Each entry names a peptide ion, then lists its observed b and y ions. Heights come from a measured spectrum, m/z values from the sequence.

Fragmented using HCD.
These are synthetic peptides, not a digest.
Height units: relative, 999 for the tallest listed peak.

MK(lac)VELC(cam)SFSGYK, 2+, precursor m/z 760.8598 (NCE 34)
147.113; I=119 y1,
310.176; I=73 y2,
332.164; I=999 b2,
367.198; I=157 y3,
431.232; I=255 b3,
454.230; I=339 y4,
560.275; I=73 b4,
577.765; I=21 b9++,
601.298; I=148 y5,
688.330; I=275 y6,
1211.543; I=39 b10

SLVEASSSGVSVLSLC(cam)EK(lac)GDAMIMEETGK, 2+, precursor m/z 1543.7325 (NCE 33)
147.113; I=136 y1,
201.123; I=486 b2,
204.134; I=174 y2,
300.192; I=398 b3,
305.182; I=269 y3,
429.234; I=254 b4,
434.225; I=353 y4,
563.267; I=266 y5,
587.304; I=194 b6,
694.308; I=999 y6,
807.392; I=355 y7,
917.457; I=344 b10,
938.432; I=346 y8,
1009.469; I=617 y9,
1124.496; I=230 y10,
1181.518; I=741 y11,
1381.634; I=212 y12

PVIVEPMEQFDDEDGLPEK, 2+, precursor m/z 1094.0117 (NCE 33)
147.113; I=267 y1,
197.128; I=612 b2,
276.155; I=155 y2,
310.213; I=439 b3,
373.208; I=999 y3,
409.281; I=213 b4,
538.324; I=93 b5,
543.314; I=170 y5,
658.341; I=104 y6,
1292.564; I=311 y11

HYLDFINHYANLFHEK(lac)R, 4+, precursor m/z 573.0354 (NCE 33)
175.119; I=134 y1,
301.130; I=569 b2,
321.172; I=394 y4++,
375.235; I=314 y2,
394.706; I=123 y5++,
395.200; I=73 b6++,
414.214; I=65 b3,
451.248; I=45 y6++,
462.902; I=108 y10+++,
500.916; I=63 y11+++,
501.246; I=71 b12+++,
504.278; I=460 y3,
508.270; I=78 y7++,
520.751; I=149 b8++,
529.241; I=322 b4,
543.788; I=185 y8++,
587.634; I=93 y13+++,
602.283; I=85 b9++,
625.320; I=301 y9++,
625.976; I=33 y14+++,
637.801; I=125 b10++,
641.337; I=999 y4,
663.671; I=41 y15+++,
676.309; I=370 b5,
693.849; I=250 y10++,
694.823; I=355 b11++,
718.025; I=39 y16+++,
750.871; I=228 y11++,
751.365; I=293 b12++,
788.405; I=358 y5,
789.393; I=230 b6,
807.413; I=84 y12++,
880.947; I=85 y13++,
901.489; I=80 y6,
903.436; I=274 b7,
938.460; I=165 y14++,
995.003; I=42 y15++,
1015.532; I=129 y7,
1086.569; I=203 y8,
1249.632; I=202 y9

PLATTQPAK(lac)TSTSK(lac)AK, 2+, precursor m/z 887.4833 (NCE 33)
147.113; I=30 y1,
211.144; I=386 b2,
218.150; I=54 y2,
282.181; I=294 b3,
383.229; I=131 b4,
418.266; I=40 y3,
484.277; I=37 b5,
505.298; I=90 y4,
581.819; I=61 y10++,
606.346; I=77 y5,
612.335; I=85 b6,
693.378; I=120 y6,
794.425; I=159 y7,
994.542; I=92 y8,
1065.579; I=58 y9,
1162.631; I=999 y10,
1290.690; I=76 y11,
1391.738; I=128 y12,
1492.785; I=89 y13,
1563.822; I=65 y14,
1676.906; I=11 y15

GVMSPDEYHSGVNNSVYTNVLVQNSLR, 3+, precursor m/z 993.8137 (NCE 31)
157.097; I=445 b2,
175.119; I=773 y1,
288.138; I=380 b3,
288.203; I=57 y2,
375.170; I=127 b4,
489.278; I=336 y4,
552.227; I=77 b10++,
617.337; I=310 y5,
716.405; I=395 y6,
744.315; I=149 b14++,
829.489; I=999 y7,
837.365; I=137 b16++,
928.557; I=245 y8,
969.420; I=31 b18++,
982.513; I=13 y18++,
1016.414; I=131 b9,
1026.442; I=74 b19++,
1042.600; I=279 y9,
1075.976; I=46 b20++,
1132.575; I=47 y20++,
1143.648; I=305 y10,
1160.468; I=19 b11,
1259.536; I=124 b12,
1303.103; I=51 b24++,
1303.136; I=51 y23++,
1306.711; I=330 y11,
1346.619; I=135 b25++,
1346.652; I=135 y24++,
1673.722; I=9 b16

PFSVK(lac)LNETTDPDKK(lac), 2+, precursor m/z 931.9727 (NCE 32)
219.134; I=293 y1,
245.128; I=417 b2,
332.160; I=407 b3,
347.229; I=487 y2,
462.256; I=20 y3,
494.261; I=41 b8++,
559.309; I=999 y4,
631.345; I=372 b5,
674.336; I=62 y5,
744.429; I=135 b6,
858.472; I=130 b7,
876.431; I=186 y7,
987.515; I=158 b8,
1005.474; I=66 y8,
1119.516; I=168 y9,
1189.610; I=141 b10,
1232.600; I=320 y10,
1304.637; I=30 b11,
1432.717; I=164 y11,
1531.785; I=29 y12,
1618.817; I=15 y13

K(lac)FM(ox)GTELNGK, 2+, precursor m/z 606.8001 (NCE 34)
147.113; I=999 y1,
204.134; I=413 y2,
318.177; I=507 y3,
348.192; I=477 b2,
431.261; I=347 y4,
495.227; I=177 b3,
560.304; I=176 y5,
661.352; I=160 y6,
718.373; I=794 y7,
865.408; I=649 y8,
1012.477; I=305 y9,
1066.487; I=154 b9

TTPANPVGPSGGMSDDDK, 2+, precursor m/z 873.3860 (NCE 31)
147.113; I=127 y1,
203.103; I=121 b2,
262.140; I=59 y2,
300.155; I=67 b3,
371.193; I=22 b4,
377.167; I=40 y3,
485.235; I=57 b5,
492.194; I=19 y4,
533.211; I=10 y11++,
579.226; I=135 y5,
631.272; I=199 y13++,
681.357; I=18 b7,
688.293; I=14 y14++,
710.266; I=18 y6,
723.812; I=14 y15++,
738.378; I=7 b8,
767.288; I=74 y7,
772.338; I=282 y16++,
822.862; I=40 y17++,
824.309; I=92 y8,
911.341; I=48 y9,
1008.394; I=544 y10,
1065.415; I=704 y11,
1164.484; I=125 y12,
1167.546; I=6 b13,
1261.536; I=999 y13,
1375.579; I=135 y14,
1446.617; I=64 y15,
1543.669; I=10 y16